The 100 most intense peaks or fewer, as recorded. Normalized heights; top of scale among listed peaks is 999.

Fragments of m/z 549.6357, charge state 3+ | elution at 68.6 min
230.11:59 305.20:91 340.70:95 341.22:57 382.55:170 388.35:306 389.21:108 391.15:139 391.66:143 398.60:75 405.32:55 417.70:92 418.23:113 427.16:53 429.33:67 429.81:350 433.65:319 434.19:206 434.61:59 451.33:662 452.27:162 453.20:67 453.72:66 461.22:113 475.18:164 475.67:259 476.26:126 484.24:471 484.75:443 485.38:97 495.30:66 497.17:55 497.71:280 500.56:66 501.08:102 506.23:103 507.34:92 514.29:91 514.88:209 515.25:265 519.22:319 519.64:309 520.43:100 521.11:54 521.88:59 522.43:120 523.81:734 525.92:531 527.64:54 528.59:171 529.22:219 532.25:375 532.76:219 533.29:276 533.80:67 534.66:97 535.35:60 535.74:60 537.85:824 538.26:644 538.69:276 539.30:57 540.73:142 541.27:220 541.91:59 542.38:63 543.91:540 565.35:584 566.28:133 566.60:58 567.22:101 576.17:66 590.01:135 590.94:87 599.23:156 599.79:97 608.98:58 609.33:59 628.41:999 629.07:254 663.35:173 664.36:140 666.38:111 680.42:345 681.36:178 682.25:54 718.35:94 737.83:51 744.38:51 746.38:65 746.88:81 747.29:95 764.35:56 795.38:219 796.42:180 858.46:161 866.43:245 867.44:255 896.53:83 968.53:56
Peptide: (+304.21)-FDLDATDNK(+304.21)
Match confidence: almost certain, 99%
Other contenders: n/a
Chemical formula: C60[13C]14H117N13[15N]4O24 | Mass error: +2.7 ppm | Explained intensity: 22% | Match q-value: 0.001 | Source protein: Enolase (eno, A0ABY3WSE9) | Precursor neutral mass: 1645.885 Da | Peptide ends: one end was not made by the enzyme | Residues whose order the peaks leave open: F1-D2, L3-D4, T6-D7
Peaks accounted for: 451.33 (y1), 565.35 (y2), 391.15 (y4(2+)), 540.73 (y7(2+)), 795.38 (b4), 866.43 (b5), 433.65 (b5(2+)), 340.70 (y3(2+) or b3(2+)), 484.24 (y6(2+) or b6(2+)), 663.35 (y3-17 or b3-17), 680.42 (y3 or b3), 543.91 (parent-18(3+)), 566.28 (y2 M+1)

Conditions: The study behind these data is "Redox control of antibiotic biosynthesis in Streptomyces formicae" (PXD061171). The sample derives from Streptomyces formicae. Proteolytic enzyme: trypsin. Instrument: Orbitrap Eclipse; fragmentation: CID. Fragment masses are of low resolution, good to about 0.5 m/z.